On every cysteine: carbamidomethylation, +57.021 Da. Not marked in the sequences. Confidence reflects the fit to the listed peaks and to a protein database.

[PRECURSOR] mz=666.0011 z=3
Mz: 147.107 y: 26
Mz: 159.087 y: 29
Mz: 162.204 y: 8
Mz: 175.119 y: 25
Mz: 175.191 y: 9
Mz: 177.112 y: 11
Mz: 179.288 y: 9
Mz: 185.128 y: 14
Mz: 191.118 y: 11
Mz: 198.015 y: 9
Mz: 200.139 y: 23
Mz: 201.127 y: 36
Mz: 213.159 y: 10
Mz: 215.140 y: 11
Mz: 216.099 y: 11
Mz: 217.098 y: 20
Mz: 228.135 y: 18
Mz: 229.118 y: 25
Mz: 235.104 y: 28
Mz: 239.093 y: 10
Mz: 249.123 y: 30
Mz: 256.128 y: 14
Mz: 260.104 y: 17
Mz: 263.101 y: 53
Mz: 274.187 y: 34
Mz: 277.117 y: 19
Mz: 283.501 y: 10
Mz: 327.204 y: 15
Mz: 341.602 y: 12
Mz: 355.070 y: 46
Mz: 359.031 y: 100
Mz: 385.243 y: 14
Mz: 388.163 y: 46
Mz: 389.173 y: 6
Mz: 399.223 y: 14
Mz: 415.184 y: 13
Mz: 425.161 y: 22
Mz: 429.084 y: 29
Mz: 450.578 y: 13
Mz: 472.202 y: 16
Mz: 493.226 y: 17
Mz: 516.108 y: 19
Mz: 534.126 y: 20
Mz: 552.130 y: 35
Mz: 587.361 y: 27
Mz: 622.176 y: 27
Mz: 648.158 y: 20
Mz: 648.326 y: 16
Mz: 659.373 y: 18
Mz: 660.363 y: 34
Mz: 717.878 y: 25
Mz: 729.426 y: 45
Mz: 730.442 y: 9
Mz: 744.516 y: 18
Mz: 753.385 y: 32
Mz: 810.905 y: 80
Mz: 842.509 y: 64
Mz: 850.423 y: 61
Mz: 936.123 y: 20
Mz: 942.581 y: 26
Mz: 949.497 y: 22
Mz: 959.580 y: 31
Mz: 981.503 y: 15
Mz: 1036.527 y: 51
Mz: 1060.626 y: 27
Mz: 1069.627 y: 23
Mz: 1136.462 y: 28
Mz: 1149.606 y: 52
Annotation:
- 850.42: y9
- 949.50: y10
- 1036.53: y11
- 1149.61: y12
- 660.36: y14++
- 717.88: y15++
- 753.39: y16++
- 810.91: y17++
- 263.10: b2
- 235.10: a2
- 216.10: internal GTG
- 399.22: internal N[Deamidated]GIL
ID: FDIDAN[Deamidated]GILSVSASDKGTGK, probable, 90%
Elemental formula: C85H138N22O33
Monoisotopic mass: 1994.9797 Da
Error: +0.9 ppm
Backbone bonds with an ion: 9 of 19
Residues whose order the peaks leave open: F1-D2, G7-I8, S12-K20

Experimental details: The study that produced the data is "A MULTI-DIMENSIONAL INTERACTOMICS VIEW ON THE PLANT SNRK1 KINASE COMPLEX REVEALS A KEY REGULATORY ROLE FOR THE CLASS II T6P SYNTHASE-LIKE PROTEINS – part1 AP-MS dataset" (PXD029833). Source organism: Arabidopsis thaliana. The protease here was trypsin.